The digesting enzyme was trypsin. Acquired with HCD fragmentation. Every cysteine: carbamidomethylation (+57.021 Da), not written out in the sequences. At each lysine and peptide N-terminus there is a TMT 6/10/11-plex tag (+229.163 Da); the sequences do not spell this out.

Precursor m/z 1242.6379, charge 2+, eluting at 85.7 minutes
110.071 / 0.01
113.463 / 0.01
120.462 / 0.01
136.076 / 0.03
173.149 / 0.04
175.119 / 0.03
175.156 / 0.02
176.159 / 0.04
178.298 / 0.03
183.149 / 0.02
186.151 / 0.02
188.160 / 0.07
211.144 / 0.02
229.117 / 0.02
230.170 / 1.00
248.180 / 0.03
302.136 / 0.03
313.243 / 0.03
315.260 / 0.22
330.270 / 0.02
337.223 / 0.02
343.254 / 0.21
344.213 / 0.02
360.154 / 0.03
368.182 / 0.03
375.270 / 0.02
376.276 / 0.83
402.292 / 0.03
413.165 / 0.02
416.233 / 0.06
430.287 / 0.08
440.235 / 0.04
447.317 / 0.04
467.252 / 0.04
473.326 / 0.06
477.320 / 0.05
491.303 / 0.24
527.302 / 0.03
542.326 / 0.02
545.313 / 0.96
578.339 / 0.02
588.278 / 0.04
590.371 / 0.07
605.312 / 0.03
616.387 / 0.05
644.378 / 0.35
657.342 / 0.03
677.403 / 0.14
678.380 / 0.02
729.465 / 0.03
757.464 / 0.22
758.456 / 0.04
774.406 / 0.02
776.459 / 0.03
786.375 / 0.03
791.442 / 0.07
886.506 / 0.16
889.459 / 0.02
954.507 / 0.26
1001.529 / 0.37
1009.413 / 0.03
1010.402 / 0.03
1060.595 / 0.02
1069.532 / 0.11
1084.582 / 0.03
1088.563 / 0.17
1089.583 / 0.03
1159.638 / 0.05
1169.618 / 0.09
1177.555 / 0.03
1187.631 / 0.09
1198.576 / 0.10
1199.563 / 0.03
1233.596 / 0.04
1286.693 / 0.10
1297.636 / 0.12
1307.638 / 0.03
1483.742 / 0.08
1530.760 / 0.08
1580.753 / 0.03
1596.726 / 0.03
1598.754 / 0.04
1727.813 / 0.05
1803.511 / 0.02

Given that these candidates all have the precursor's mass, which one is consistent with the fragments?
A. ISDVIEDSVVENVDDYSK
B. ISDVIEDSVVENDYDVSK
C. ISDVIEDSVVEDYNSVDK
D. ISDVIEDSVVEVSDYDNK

C; ISDVIEDSVVEDYNSVDK. b and y ions that find a matching peak: 17 for A, 18 for B, 23 for C and 17 for D.

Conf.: 99%
Peaks accounted for: 136.076 Y immonium, 229.117 int VE, 230.170 cleaved tag, 302.136 int SDV, 315.260 a(1), 343.254 b(1), 376.276 y(1), 402.292 a(2), 430.287 b(2), 491.303 y(2), 527.302 b(3)-H2O, 545.313 b(3), 590.371 y(3), 616.387 a(4), 644.378 b(4), 677.403 y(4), 729.465 a(5), 757.464 b(5), 774.406 y(5)-NH3, 791.442 y(5), 886.506 b(6), 954.507 y(6), 1001.529 b(7), 1069.532 y(7), 1088.563 b(8), 1159.638 a(9), 1169.618 b(9)-H2O, 1187.631 b(9), 1198.576 y(8), 1286.693 b(10), 1297.636 y(9), 1483.742 y(11), 1530.760 b(12), 1580.753 y(12)-H2O, 1598.754 y(12), 1727.813 y(13)